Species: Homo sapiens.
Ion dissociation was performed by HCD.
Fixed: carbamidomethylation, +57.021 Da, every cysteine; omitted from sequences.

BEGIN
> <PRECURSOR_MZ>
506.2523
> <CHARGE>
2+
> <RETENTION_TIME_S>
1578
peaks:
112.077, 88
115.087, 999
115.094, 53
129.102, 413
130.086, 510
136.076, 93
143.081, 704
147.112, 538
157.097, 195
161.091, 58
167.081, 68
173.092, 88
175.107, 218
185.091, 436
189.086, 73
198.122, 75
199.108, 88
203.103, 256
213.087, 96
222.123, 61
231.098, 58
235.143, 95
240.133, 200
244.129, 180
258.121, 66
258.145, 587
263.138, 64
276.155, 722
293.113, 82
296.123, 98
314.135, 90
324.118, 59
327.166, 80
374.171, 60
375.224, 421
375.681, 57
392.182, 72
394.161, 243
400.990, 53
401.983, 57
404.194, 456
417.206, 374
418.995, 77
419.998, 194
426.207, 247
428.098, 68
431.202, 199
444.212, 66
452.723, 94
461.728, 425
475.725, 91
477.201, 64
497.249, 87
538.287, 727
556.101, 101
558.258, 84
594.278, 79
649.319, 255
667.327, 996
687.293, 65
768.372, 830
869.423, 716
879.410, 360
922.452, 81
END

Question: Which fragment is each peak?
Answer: y1 147.11; y2 276.16; y3 375.22; y4 538.29; y5 667.33; y6 768.37; y7 869.42; b2 143.08; b3 244.13; y1-H2O 129.10; y1-NH3 130.09; y2-H2O 258.15; y5-H2O 649.32; y7-H2O(2+) 426.21; y8-H2O 922.45; y8-H2O(2+) 461.73; b4-H2O 327.17; a2 115.09; precursor-H2O(2+) 497.25; AT internal 173.09; TT-CO internal 175.11; TT-H2O internal 185.09; TT internal 203.10; TE-H2O internal 213.09; TE internal 231.10; YV-CO internal 235.14; YV internal 263.14; EY internal 293.11; EYV-H2O internal 374.17; EYV internal 392.18; TEY internal 394.16; imm Y 136.08

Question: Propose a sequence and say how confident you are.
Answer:
- AATTEYVQ[Deamidated]K - 0.99

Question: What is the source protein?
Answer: Fructose-1,6-bisphosphatase isozyme 2 (FBP2, O00757), residues 222 to 230.

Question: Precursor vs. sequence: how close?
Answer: A theoretical m/z of 506.2533 puts the error at -2.0 ppm.

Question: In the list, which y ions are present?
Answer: y1, y2, y3, y4, y5, y6 and y7.

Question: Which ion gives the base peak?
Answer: Ion a2 is the peak at m/z 115.087: the first 2 residues (AA), charge 1+, minus CO.